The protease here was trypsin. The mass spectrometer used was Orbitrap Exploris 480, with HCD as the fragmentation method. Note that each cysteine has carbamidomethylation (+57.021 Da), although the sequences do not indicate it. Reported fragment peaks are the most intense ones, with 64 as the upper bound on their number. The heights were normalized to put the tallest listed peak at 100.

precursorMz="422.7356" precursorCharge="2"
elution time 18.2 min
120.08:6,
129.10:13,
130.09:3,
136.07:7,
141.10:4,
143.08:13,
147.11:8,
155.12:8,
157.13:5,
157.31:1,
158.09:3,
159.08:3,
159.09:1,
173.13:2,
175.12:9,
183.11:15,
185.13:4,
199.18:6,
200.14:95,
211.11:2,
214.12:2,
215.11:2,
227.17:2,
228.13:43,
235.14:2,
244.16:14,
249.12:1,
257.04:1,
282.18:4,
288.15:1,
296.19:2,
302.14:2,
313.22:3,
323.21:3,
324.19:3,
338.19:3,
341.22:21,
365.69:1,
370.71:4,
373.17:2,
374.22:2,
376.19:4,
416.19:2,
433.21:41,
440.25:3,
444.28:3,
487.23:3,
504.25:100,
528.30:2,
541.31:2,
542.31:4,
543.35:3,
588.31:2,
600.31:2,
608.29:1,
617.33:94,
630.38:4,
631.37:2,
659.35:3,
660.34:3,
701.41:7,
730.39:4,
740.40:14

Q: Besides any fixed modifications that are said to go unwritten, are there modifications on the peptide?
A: No, nothing to report.

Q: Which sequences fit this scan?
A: NLLAGGSGR
Posterior probability: 99%
Competing matches: nothing close

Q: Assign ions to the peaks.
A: 504.25 y6; 200.14 a2; 617.33 y7; 228.13 b2; 433.21 y5; 341.22 b3; 175.12 y1; 199.18 internal LL-CO; 157.13 internal LA-CO; 376.19 y4; 185.13 internal LA; 323.21 b3-H2O; 487.23 y6-NH3; 324.19 b3-NH3; 158.09 y1-NH3; 313.22 a3; 600.31 y7-NH3; 211.11 b2-NH3; 302.14 y3-NH3; 416.19 y5-NH3; 215.11 y2-NH3; 227.17 internal LL

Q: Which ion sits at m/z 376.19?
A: The ion at m/z 376.19 is y4, corresponding to the last 4 residues (GSGR), charge 1+.

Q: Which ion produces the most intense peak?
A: The signal at m/z 504.25 corresponds to y6, namely the last 6 residues (AGGSGR), charge 1+.